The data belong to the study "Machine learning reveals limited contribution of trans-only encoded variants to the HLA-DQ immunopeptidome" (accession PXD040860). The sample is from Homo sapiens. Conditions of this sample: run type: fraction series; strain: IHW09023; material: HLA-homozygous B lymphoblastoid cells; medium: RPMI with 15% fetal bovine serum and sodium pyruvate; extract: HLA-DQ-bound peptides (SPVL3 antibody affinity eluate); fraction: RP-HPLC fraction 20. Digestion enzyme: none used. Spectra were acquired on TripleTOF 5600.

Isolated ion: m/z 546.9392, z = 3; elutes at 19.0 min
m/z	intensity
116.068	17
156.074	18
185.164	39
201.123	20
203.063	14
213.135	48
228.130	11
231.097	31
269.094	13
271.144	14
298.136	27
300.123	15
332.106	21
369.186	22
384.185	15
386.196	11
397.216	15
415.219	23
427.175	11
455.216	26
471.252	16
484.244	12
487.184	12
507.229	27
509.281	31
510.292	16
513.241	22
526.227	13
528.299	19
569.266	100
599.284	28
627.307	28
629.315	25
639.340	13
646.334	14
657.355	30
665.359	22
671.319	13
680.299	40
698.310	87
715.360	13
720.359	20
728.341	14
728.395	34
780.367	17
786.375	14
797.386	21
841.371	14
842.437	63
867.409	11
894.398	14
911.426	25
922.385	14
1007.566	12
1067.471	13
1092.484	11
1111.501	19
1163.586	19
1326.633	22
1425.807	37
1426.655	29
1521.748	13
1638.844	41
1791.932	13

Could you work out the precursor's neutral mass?
1637.796 Da, from (m/z − 1.00728) × 3.

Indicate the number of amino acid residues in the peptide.
It contains 15 residues.

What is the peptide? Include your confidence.
1) VIDSIEANVENAEVH (prob. 99%)

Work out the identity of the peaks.
156.074: y1, 185.164: a2, 201.123: internal SI, 384.185: y3, 397.216: b4-H2O, 415.219: b4, 455.216: y4, 510.292: b5-H2O, 528.299: b5, 569.266: y5, 639.340: b6-H2O, 657.355: b6, 680.299: y6-H2O, 698.310: y6, 728.395: b7, 780.367: y7-NH3, 797.386: y7, 842.437: b8, 894.398: y8-NH3, 911.426: y8, 1111.501: y10, 1426.655: y13, 1521.748: y14-H2O